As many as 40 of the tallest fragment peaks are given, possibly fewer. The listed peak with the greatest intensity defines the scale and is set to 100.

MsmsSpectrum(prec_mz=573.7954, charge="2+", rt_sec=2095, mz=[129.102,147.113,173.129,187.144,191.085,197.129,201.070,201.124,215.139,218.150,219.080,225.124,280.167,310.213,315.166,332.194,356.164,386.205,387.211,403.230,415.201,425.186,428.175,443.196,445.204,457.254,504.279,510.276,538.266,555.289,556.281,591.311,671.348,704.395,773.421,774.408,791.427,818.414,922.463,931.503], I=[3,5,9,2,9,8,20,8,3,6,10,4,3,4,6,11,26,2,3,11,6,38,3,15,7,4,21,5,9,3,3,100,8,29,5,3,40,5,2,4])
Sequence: [-17.0265]-QLMSLSTANAK
Reliability: 0.99
Theoretical neutral mass: 1145.5751 Da
Mass error: +1.0 ppm
Bonds covered: 9 of 10
From protein: Phytanoyl-CoA hydroxylase-interacting protein-like (PHYHIPL, Q96FC7)
Location: 352-362
Protein's organism: Homo sapiens
Neutral mass: 1145.576 Da
Stretches of unproven order: Q1-L2
Identified fragments:
591.311: y6
791.427: y8
425.186: b4-H2O
704.395: y7
356.164: b3
504.279: y5
201.070: internal-MS-H2O
443.196: b4
332.194: y3
403.230: y4
219.080: internal-MS
191.085: internal-MS-CO
538.266: b5-H2O
197.129: a2
201.124: y2-NH3
218.150: y2
415.201: a4
315.166: y3-NH3
147.113: y1
773.421: y8-H2O
225.124: b2
556.281: b5
129.102: y1-H2O
387.211: y8-H2O++
386.205: y4-NH3
922.463: y9

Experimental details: Species: Homo sapiens. Fragment ions were generated by HCD.